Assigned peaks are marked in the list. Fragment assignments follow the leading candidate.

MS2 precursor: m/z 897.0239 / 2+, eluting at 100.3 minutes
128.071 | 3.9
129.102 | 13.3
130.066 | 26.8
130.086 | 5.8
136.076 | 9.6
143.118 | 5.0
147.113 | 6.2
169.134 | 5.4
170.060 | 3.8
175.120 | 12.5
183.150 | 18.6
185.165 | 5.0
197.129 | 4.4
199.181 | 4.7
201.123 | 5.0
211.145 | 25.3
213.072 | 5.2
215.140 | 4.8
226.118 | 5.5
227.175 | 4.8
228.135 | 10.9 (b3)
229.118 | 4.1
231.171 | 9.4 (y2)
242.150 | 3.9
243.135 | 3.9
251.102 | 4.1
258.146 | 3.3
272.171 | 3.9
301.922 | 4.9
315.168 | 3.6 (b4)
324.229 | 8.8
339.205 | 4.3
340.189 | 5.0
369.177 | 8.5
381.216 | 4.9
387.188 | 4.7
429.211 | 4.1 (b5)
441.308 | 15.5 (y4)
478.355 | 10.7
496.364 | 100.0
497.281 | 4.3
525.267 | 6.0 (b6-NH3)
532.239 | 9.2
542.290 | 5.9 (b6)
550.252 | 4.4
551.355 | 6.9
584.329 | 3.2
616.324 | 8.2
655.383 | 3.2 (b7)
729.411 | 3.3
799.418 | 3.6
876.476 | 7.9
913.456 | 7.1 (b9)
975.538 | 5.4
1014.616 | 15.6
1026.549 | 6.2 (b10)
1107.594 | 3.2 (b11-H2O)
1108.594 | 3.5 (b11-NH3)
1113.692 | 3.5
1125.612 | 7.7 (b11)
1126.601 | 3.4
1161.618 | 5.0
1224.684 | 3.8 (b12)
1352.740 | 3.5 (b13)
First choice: GGISNILEELVVQPLLV [high, 99%]
PTMs: none | Chemical formula: C82H141N19O25 | Explained intensity: 18% | Bond coverage: 11 of 16 | Protein match: T-complex protein 1 subunit delta (CCT4, P50991) | Protein positions: 498-514 | Organism: Homo sapiens | Specificity: one end was not made by the enzyme | Order not shown by the fragments: G1-I3, P14-L15, L16-V17

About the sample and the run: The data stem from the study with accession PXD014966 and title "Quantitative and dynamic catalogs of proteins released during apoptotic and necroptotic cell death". Biological source: Homo sapiens. Conditions of this sample: treatment: vehicle (DMSO); time: 7 h; method: label-free. The digesting enzyme was trypsin. Fragmented by HCD.